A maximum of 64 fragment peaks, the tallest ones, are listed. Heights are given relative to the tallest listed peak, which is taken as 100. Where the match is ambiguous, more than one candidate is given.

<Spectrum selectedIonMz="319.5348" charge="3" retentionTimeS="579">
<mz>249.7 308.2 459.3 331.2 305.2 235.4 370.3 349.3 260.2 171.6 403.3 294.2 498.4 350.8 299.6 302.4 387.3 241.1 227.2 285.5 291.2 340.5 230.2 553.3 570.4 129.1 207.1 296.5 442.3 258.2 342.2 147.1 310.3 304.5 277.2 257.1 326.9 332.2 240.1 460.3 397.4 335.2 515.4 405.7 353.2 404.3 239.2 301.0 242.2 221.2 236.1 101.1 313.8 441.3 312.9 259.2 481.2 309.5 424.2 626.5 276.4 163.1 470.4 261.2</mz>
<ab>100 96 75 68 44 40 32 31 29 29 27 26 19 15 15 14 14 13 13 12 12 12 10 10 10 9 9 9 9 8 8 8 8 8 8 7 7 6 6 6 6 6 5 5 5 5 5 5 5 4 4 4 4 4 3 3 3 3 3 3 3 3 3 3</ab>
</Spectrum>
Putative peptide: KQIQQALK
Confidence in the match: almost certain, 99%
Mods: none | Chemical formula: C42H77N13O12 | Theoretical neutral mass: 955.5815 Da | Precursor mass error: +1.2 ppm | Intensity explained: 48% | Cleavages seen: 6 of 7 | Precursor neutral mass: 955.583 Da
Ions assigned: 249.7 [b4(2+)], 459.3 [y4], 331.2 [y3], 370.3 [b3], 349.3 [b6(2+)], 260.2 [y2], 294.2 [y5(2+)], 498.4 [b4], 350.8 [y6(2+)], 230.2 [y4(2+)], 129.1 [b2(2+) or y1-H2O], 442.3 [y4-NH3], 342.2 [a3], 147.1 [y1], 257.1 [b2], 240.1 [b2-NH3], 460.3 [y4 M+1], 353.2 [b3-NH3], 239.2 [b2-H2O], 626.5 [b5]

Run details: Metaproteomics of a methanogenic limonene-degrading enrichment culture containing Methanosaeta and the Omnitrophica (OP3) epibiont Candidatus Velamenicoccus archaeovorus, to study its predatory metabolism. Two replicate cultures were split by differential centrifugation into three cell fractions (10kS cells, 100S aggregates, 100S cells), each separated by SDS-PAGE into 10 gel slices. Experimental condition: run type: fraction series; organism: Methanosaeta and Candidatus Velamenicoccus archaeovorus (enrichment culture); material: cells; medium: methanogenic medium with limonene as carbon source; extract: 10 000 S pellet (10kS cells); fraction: gel slice 10. The enzyme used for digestion was trypsin. Mass spectrometer: LTQ Orbitrap Velos. Fragmentation method: CID. Expect fragment mass errors of up to 0.5 m/z.